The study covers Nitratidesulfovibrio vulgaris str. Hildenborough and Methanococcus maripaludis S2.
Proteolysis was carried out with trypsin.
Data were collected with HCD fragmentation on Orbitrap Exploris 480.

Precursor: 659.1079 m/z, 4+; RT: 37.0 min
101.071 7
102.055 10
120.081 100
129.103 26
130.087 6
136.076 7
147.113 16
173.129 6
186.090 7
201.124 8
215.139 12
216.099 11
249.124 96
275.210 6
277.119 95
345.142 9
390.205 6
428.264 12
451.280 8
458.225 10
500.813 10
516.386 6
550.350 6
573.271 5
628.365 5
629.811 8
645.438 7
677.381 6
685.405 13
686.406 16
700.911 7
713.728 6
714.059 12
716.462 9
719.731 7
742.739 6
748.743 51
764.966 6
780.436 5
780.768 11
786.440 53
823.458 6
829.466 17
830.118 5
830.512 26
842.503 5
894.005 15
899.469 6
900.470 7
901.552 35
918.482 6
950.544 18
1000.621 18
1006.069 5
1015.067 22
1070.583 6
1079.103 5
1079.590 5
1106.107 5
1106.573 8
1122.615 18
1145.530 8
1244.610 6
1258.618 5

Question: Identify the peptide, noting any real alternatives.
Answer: FEISQELEEKTAEVVANAEKIKK (almost certain, 99%)

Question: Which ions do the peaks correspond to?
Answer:
ion	m/z
y1	147.113
y2	275.210
y4	516.386
y5	645.438
y6	716.462
y7	830.512
y8	901.552
y8++	451.280
y9	1000.621
y9++	500.813
y10++	550.350
y13++	700.911
y14++	764.966
y16++	894.005
y17++	950.544
y18++	1015.067
y19++	1079.103
y19+++	719.731
y20++	1122.615
y20+++	748.743
y21+++	786.440
b2	277.119
b3	390.205
y1-H2O	129.103
y1-NH3	130.087
y18-H2O++	1006.069
y19-NH3++	1070.583
a2	249.124
int(IS-CO)	173.129
int(IS)	201.124
int(SQ)	216.099
int(SQE)	345.142
int(EISQ)	458.225
imm Q	101.071
imm E	102.055
imm F	120.081

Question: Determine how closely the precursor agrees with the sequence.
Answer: The calculated m/z comes out at 659.1063, for an error of +2.5 ppm.